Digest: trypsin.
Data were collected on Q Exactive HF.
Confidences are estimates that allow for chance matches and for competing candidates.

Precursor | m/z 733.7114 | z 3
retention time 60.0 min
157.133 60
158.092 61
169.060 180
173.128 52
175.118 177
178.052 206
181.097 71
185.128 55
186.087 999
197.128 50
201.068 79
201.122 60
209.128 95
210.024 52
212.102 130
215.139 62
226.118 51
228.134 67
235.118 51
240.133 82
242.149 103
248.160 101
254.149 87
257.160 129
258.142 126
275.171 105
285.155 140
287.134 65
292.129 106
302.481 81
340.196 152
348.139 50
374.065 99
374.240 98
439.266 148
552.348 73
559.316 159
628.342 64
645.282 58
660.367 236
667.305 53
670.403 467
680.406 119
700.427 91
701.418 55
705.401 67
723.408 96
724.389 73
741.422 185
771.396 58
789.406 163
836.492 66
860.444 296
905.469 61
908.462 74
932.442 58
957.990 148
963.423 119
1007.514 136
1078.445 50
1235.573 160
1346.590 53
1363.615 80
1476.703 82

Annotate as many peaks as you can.
275.171 y2 +QK | 374.240 y3 +V | 559.316 y5 +GQ | 660.367 y6 +T | 789.406 y7 +E | 860.444 y8 +A | 1007.514 y9 +F | 1235.573 y10 +C[+125.0477] | 1363.615 y11 +Q | 1476.703 y12 +I | 957.990 y16++ | 186.087 b2 +AN | 285.155 b3 +V | 723.408 b7 | 836.492 b8 +I | 258.142 y2-NH3 | 771.396 y7-H2O | 1346.590 y11-NH3 | 169.060 b2-NH3 | 705.401 b7-H2O | 158.092 a2 | 257.160 a3 | 197.128 int. VP | 212.102 int. PN | 228.134 int. QV | 242.149 int. IQ | 287.134 int. TGQ | 340.196 int. PNK | 439.266 int. VPNK | 552.348 int. PNKVI | 680.406 int. PNKVIQ

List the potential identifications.
- ANVPNKVIQC[+125.0477]FAETGQVQK - 0.99

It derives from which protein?
Clathrin heavy chain 1 (Cltc, P11442), residues 482 to 500.

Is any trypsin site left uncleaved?
Cleavage did not occur after K6; the total is 1.